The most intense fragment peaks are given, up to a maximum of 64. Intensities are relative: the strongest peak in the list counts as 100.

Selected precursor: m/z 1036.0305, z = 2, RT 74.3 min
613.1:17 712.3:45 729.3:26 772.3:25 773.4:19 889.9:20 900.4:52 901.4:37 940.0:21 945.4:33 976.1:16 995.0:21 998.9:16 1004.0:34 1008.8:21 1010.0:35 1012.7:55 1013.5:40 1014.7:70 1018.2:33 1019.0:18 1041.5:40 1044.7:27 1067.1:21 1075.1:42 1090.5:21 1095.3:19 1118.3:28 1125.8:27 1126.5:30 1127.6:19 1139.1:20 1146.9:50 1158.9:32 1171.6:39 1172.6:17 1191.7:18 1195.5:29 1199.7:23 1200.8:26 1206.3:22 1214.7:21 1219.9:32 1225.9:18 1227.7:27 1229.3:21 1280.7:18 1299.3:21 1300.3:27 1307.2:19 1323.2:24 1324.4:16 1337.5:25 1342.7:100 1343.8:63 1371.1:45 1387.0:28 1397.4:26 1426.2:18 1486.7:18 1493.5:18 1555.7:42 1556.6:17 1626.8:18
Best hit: SDLEANVDTLIQETEFLK[Label:13C(6)] (90%)
Modified residues: a heavy SILAC label on K18 | Chemical formula: C84[13C]6H145N21O34 | Calculated mass: 2070.0464 Da | Share of listed intensity explained: 34% | Cleavages seen: 7 of 17 | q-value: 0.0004 | Organism: Mus musculus | Measured neutral mass: 2070.046 Da
Fragment ions: 712.3 (b7-NH3) | 729.3 (b7) | 772.3 (y6) | 900.4 (y7) | 901.4 (y7 isotope) | 945.4 (b9) | 1041.5 (b10-NH3) | 1126.5 (y9) | 1127.6 (y9 isotope) | 1171.6 (b11) | 1172.6 (b11 isotope) | 1227.7 (y10) | 1342.7 (y11) | 1343.8 (y11 isotope) | 1555.7 (y13) | 1556.6 (y13 isotope) | 1626.8 (y14)

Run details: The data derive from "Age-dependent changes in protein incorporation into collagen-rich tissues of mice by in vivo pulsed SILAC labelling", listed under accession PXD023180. Sample from Mus musculus. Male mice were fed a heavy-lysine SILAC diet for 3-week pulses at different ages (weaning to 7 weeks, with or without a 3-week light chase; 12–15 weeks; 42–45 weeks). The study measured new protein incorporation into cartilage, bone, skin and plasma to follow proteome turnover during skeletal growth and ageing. The sample: treatment: pulsed SILAC heavy lysine diet. The peptides result from digestion with trypsin. Fragmentation used: CID. Fragment tolerance: 0.5 m/z.